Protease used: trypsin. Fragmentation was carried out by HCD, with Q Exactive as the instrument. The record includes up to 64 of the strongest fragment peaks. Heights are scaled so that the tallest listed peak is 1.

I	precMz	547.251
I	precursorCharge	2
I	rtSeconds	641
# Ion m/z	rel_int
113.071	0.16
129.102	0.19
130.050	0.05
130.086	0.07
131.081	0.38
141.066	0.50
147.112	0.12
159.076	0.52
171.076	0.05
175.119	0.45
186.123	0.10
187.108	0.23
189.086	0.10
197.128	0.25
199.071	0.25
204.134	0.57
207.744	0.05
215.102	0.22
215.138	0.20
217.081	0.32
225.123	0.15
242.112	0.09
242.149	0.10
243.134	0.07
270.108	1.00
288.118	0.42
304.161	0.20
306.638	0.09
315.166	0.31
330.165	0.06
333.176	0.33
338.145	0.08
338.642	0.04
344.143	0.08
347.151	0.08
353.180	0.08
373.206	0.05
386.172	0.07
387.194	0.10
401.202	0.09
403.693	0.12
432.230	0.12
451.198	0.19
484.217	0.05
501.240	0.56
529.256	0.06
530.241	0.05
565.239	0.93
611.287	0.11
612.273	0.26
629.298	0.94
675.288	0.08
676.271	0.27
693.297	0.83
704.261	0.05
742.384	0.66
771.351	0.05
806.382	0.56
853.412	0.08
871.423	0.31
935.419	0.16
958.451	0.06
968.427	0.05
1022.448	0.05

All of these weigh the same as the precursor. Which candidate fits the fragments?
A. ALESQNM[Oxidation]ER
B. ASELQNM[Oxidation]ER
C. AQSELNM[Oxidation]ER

B, that is, ASELQNM[Oxidation]ER. Matches among the b and y ions: 9 for A, 14 for B and 6 for C.

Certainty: almost certain
Assignments:
175.119 → y1
304.161 → y2
451.198 → y3
565.239 → y4
693.297 → y5
347.151 → y5^2+
806.382 → y6
403.693 → y6^2+
935.419 → y7
1022.448 → y8
159.076 → b2
288.118 → b3
401.202 → b4
529.256 → b5
501.240 → y4-64
629.298 → y5-64
675.288 → y5-18
676.271 → y5-17
338.145 → y5-18^2+
338.642 → y5-17^2+
742.384 → y6-64
871.423 → y7-64
958.451 → y8-64
141.066 → b2-18
270.108 → b3-18
131.081 → a2
373.206 → a4
189.086 → int(SE-28)
199.071 → int(SE-18)
215.138 → int(EL-28)
217.081 → int(SE)
225.123 → int(EL-18)
242.149 → int(LQ)
243.134 → int(EL)
330.165 → int(SEL)